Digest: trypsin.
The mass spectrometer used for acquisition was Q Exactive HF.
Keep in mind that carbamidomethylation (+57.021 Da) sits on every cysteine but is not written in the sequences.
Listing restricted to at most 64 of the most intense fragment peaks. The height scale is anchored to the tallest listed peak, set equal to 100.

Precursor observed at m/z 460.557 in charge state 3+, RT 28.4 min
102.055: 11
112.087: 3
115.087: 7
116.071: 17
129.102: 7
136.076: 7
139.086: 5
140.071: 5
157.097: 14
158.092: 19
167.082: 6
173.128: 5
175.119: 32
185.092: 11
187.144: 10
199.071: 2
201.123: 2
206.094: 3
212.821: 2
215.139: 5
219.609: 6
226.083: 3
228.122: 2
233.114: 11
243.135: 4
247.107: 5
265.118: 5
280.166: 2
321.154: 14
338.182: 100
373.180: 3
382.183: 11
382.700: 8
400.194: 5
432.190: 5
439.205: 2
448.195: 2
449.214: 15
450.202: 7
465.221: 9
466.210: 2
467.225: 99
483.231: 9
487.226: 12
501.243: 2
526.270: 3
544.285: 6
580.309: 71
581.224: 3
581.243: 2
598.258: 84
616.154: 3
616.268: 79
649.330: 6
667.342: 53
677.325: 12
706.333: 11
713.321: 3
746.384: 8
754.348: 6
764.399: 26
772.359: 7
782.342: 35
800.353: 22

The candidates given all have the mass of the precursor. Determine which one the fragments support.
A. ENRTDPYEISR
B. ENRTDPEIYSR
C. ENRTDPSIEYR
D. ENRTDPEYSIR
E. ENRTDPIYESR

C; ENRTDPSIEYR. Counting the matched b and y ions gives 8 for A, 8 for B, 12 for C, 8 for D and 8 for E.

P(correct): 99%
Peak assignments:
102.06 a1
112.09 immonium R-NH3
136.08 immonium Y
157.10 int(PS-CO)
158.09 y1-NH3
167.08 int(PS-H2O)
173.13 int(SI-CO)
175.12 y1
185.09 int(PS)
201.12 int(SI)
215.14 int(IE-CO)
226.08 b2-H2O
243.14 int(IE)
321.15 y2-NH3
338.18 y2
373.18 int(RTD)
382.18 b3-H2O
382.70 y6++
400.19 b3
449.21 y3-H2O
450.20 y3-NH3
467.23 y3
483.23 b4-H2O
487.23 int(NRTD)
501.24 b4
580.31 y4
598.26 b5-H2O
616.27 b5
649.33 y5-H2O
667.34 y5
713.32 b6
746.38 y6-H2O
764.40 y6
772.36 a7
782.34 b7-H2O
800.35 b7